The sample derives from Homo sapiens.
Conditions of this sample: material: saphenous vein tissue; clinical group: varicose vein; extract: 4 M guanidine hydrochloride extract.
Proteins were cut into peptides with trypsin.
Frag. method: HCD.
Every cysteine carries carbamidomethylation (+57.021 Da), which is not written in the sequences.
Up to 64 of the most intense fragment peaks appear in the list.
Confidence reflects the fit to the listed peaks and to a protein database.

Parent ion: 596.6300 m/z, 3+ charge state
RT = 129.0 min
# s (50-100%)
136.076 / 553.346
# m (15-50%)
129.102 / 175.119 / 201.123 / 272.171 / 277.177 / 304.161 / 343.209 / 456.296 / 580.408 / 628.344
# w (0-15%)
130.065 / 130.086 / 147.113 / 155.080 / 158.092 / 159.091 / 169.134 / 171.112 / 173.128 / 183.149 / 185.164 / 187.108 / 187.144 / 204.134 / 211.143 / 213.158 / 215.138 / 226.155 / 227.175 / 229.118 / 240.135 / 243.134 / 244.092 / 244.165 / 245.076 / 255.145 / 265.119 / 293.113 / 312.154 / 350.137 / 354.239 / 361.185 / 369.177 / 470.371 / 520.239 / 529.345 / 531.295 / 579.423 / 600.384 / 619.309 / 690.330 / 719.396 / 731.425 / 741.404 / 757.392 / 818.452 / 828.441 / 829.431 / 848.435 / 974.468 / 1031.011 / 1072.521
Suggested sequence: YEGIGPVDESGMPIAPR 90%
Elemental formula: C78H122N20O26S | Precursor mass error: +6.8 ppm | Intensity explained: 55% | Cleavages seen: 11 of 16 | Protein: Vinexin (SORBS3, O60504) | Residues: 121-137 | Species: Homo sapiens | Precursor neutral mass: 1786.868 Da | Order not shown by the fragments: Y1-E2, I4-G5, P6-V7, D8-E9, G11-M12
Peak identities: 136.08 immonium Y | 155.08 internal GP | 158.09 y1-NH3 | 171.11 internal GI | 175.12 y1 | 183.15 internal PI-CO | 211.14 internal PI | 245.08 internal DE | 255.15 y2-NH3 | 265.12 a2 | 272.17 y2 | 277.18 y5^2 | 293.11 b2 | 312.15 internal PVD | 343.21 y3 | 350.14 b3 | 369.18 internal GPVD | 456.30 y4 | 520.24 b5 | 553.35 y5 | 741.40 y7 | 828.44 y8 | 1072.52 y10